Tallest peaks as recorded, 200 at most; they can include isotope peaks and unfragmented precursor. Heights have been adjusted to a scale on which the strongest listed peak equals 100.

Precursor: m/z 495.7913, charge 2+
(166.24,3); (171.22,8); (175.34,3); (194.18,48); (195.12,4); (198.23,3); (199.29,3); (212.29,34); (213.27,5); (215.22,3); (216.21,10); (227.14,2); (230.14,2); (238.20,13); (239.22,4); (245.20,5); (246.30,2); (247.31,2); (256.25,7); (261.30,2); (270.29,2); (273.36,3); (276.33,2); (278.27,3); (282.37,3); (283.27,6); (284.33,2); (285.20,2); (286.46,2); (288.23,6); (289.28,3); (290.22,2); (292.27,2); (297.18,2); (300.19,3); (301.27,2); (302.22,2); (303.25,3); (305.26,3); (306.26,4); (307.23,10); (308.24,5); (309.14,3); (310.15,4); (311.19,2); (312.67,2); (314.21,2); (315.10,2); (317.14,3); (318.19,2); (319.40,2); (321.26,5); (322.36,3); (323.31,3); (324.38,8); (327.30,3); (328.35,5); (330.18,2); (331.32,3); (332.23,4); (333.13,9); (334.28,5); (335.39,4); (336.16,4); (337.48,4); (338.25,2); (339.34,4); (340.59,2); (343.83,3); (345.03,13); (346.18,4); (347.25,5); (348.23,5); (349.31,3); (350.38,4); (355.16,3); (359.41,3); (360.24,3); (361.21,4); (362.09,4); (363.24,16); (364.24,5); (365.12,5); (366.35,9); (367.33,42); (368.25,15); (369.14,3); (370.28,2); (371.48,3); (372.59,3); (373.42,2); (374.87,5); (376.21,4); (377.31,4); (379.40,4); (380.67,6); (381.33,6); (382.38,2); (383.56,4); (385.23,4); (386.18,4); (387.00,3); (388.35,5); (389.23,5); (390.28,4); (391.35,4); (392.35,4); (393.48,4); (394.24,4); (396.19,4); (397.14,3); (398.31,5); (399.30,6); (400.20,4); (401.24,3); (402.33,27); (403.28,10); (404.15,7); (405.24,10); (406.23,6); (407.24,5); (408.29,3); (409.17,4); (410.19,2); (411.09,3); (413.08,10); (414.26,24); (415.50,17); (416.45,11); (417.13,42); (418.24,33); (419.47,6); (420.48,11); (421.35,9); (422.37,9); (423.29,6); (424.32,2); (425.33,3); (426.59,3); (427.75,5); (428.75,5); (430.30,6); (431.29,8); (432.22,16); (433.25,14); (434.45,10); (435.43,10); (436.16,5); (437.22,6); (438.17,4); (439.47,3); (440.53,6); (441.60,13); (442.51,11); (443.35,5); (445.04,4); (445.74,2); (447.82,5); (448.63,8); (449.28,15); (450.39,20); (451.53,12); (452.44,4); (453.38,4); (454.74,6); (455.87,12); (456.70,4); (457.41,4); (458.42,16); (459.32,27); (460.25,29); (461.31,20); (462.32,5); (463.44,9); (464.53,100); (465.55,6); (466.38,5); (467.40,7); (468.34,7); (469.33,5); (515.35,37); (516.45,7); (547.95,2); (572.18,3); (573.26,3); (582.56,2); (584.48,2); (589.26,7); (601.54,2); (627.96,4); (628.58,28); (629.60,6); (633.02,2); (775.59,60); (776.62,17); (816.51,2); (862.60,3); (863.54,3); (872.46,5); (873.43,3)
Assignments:
y2 +LR 288.23
y3 +N 402.33
y4 +L 515.35
y5 +L 628.58
y6 +F 775.59
y7 +S 862.60
b2 +[Carbamidomethyl]-AS 216.21
b3 +F 363.24
b7 816.51
b3 isotope 364.24
y3 isotope 403.28
y4 isotope 516.45
y5 isotope 629.60
y6 isotope 776.62
Peptide: [Carbamidomethyl]-ASFLLNLR
Est. probability: 50%

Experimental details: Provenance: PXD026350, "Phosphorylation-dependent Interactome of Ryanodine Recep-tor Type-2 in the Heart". Organism(s): Mus musculus. The study maps proteins that bind the cardiac ryanodine receptor RyR2 in mouse ventricles and asks how phosphorylation at serine 2814 changes these interactions. Wild-type ventricular lysates were pulled down with anti-RyR2 antibody, IgG isotype control or beads only. Parallel anti-RyR2 pull-downs were done from wild-type, S2814A (non-phosphorylatable) and S2814D (phosphomimetic) knock-in mice. Sample details: material: heart ventricle lysate; treatment: anti-RyR2 antibody. Peptides were produced with trypsin as the protease. The instrument in this experiment was LTQ Orbitrap Discovery; ions were fragmented by CID. Expect fragment mass errors of up to 0.5 m/z.